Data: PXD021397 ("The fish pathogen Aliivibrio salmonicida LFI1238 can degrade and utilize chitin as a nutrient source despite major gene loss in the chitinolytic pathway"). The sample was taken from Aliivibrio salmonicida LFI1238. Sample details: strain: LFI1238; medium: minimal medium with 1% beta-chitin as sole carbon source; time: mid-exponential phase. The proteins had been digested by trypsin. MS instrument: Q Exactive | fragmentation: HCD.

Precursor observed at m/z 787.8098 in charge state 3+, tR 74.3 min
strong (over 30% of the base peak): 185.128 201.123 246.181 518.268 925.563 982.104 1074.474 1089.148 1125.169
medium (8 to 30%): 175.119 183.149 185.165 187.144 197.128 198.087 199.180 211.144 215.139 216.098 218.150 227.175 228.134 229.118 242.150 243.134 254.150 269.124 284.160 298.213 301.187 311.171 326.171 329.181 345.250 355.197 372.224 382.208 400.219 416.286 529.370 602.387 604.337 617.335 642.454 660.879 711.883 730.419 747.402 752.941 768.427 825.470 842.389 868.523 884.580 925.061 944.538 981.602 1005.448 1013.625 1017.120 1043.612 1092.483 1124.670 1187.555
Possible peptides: {"LAGSALLQRPDLIEEILLAVVK": "almost certain"}
Modifications: none
Precursor error: +1.4 ppm
Explained intensity: 55%
From protein: tRNA-dihydrouridine synthase B (dusB, B6ENA4)
Stretches of unproven order: Q8-I13, E15-I16, V21-K22
Annotation: {"b2": 185.13, "internal AGS-H2O": 198.09, "internal AGS": 216.10, "b3": 242.15, "y2": 246.18, "internal ALL": 298.21, "a4": 301.19, "b4-H2O": 311.17, "internal PDL": 326.17, "b4": 329.18, "y3": 345.25, "a5": 372.22, "b5-H2O": 382.21, "b5": 400.22, "y4": 416.29, "y5": 529.37, "y6": 642.45, "b14-H2O^2+": 730.42, "y15^2+": 868.52, "y8": 884.58, "y16^2+": 925.06, "y16^2+ isotope": 925.56, "y17^2+": 981.60, "y17^2+ isotope": 982.10, "y9": 1013.63, "y18^2+": 1017.12, "y20^2+": 1089.15, "y21^2+": 1124.67, "y21^2+ isotope": 1125.17}